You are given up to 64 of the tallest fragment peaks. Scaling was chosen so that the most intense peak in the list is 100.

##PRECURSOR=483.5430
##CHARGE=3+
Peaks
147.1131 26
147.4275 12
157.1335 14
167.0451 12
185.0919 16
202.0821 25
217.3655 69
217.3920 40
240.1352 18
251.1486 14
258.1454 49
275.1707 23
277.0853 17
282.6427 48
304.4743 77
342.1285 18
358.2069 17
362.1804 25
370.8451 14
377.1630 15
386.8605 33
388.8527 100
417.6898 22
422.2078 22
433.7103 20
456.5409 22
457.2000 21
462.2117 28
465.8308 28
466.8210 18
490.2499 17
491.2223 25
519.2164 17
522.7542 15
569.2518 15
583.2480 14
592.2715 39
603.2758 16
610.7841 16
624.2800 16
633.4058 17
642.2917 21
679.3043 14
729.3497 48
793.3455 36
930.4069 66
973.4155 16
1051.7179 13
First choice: M(+15.99)EELHNQEM(+15.99)QK, probability 0.99
Precursor mass error: +0.0 ppm
Explained intensity: 36%
Backbone bonds with an ion: 7 of 10
Observed mass: 1447.607 Da
Residues the ladder does not order: M1-E2, E3-L4, Q7-E8
What each peak is:
m/z 147.1131: y1
m/z 258.1454: y2-NH3
m/z 275.1707: y2
m/z 277.0853: b2
m/z 342.1285: b3-CH4SO
m/z 358.2069: y3-CH4SO
m/z 422.2078: y3
m/z 457.2000: y7-NH3^2+
m/z 462.2117: precursor-CH4SO^3+
m/z 519.2164: b4
m/z 592.2715: b5-CH4SO
m/z 642.2917: y10-H2O^2+
m/z 679.3043: y5
m/z 729.3497: y6-CH4SO
m/z 793.3455: y6
m/z 930.4069: y7

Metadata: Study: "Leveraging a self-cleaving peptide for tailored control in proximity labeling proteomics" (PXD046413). Origin (species): Homo sapiens. Sample details: material: cells; extract: streptavidin pull-down of biotinylated proteins. Enzyme: trypsin. What were the spectra measured on? Q Exactive HF. Fragment m/z values are singly charged equivalents where a charge could be assigned, and as recorded otherwise.